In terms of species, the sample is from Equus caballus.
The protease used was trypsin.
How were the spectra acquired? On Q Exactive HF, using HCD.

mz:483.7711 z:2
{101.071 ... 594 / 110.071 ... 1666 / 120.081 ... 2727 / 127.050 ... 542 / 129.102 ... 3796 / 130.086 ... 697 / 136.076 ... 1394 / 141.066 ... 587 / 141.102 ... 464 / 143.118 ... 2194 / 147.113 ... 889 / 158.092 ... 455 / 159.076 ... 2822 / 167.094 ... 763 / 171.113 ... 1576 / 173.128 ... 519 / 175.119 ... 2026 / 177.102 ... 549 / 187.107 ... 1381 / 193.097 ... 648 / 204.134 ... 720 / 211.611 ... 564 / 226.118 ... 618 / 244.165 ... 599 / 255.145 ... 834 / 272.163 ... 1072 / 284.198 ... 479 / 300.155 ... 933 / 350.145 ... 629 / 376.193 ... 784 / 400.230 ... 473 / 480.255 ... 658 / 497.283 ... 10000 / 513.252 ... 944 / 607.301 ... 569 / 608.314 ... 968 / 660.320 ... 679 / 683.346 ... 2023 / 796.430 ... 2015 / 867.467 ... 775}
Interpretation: VAIE[+57.0215]PGAPR (90%)
Mods: carbamidomethylation on E4; Elemental formula: C42H71N13O13; Error: -1.8 ppm; Intensity explained: 50%; Backbone bonds with an ion: 6 of 8; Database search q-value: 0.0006; From protein: Sorbitol dehydrogenase (SORD, A0A9L0SY64); Location: 169-177; Observed mass: 965.528 Da; Stretches of unproven order: G6-P8
Annotated peaks:
y1	175.12
y4	400.23
y5	497.28
y6	683.35
y7	796.43
y8	867.47
b2	171.11
b3	284.20
y1-NH3	158.09
y2-NH3	255.15
y5-NH3	480.26
a2	143.12
int PGA	226.12
int IE[+57.0215]-CO	272.16
int IE[+57.0215]	300.16